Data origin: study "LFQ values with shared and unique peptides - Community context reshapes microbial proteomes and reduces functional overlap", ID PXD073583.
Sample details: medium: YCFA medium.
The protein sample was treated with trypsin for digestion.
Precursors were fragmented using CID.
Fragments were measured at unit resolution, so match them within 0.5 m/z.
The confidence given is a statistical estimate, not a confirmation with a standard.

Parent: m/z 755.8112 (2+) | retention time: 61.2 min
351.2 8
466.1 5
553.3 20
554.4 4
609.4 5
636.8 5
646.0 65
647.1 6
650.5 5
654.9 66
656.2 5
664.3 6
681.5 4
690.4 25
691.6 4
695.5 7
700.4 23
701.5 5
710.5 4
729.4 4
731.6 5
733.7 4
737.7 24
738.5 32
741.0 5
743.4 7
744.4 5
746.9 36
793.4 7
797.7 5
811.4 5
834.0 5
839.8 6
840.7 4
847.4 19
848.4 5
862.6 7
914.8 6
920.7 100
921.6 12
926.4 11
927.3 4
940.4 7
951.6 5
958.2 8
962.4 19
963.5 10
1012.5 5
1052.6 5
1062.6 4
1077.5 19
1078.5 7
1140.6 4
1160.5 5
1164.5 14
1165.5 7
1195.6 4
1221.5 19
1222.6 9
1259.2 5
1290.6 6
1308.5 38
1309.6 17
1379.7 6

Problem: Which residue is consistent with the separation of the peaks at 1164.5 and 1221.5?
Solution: The gap comes to 57.0. The residue that fits is glycine (G), residue mass 57.0.

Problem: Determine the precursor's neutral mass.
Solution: 1509.608 Da = 2 × (m/z − 1.00728).

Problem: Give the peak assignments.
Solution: y12²⁺ = 654.9; y12-H2O²⁺ = 646.0; y12 = 1308.5; p-H2O²⁺ = 746.9; y13²⁺ = 690.4; y6 = 700.4; y5 = 553.3; y9 = 1077.5; y11 = 1221.5; y8 = 962.4; y7 = 847.4; y12 M+1 = 1309.6; y10 = 1164.5; y8 M+1 = 963.5; y11 M+1 = 1222.6; y3 = 351.2; y9 M+1 = 1078.5; b8-H2O = 793.4; y10 M+1 = 1165.5; b9-H2O = 940.4; b7 = 664.3; y12-H2O = 1290.6; y13 = 1379.7; b11 = 1160.5; y4 = 466.1; y6 M+1 = 701.5; y7 M+1 = 848.4; b8 = 811.4; y5 M+1 = 554.4

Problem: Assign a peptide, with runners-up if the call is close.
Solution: MASGSDDFFSDGFK, firm, 99%

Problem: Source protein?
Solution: Diaminopimelate decarboxylase (SAMN02745229_03873, A0A1M6FA70, Butyrivibrio fibrisolvens), residues 145 to 158.

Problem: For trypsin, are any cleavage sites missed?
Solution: None were missed.